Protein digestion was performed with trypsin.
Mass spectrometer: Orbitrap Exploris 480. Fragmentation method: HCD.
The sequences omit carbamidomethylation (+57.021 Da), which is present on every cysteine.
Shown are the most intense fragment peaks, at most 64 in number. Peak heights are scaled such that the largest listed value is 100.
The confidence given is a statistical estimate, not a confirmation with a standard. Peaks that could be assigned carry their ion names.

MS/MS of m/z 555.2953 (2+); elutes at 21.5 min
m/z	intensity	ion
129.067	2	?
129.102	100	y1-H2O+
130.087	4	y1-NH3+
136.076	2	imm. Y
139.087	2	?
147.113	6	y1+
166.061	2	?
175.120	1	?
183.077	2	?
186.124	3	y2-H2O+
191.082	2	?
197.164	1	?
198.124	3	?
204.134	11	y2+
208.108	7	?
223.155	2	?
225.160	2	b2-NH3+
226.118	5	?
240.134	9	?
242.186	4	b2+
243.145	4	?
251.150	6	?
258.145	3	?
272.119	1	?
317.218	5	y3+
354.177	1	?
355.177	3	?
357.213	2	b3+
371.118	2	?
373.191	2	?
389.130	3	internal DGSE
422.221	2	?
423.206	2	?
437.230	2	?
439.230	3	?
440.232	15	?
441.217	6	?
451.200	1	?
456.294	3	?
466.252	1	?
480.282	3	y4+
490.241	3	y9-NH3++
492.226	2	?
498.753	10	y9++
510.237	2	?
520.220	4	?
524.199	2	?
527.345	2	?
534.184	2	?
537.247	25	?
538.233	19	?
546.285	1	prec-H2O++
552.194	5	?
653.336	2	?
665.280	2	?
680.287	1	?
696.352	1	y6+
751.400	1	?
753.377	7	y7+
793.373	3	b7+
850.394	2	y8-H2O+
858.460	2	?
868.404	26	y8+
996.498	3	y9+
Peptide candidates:
* LKDGSEYIGK | 99%
Modified residues: none
Formula: C49H80N12O17
Calculated monoisotopic mass: 1108.5764 Da
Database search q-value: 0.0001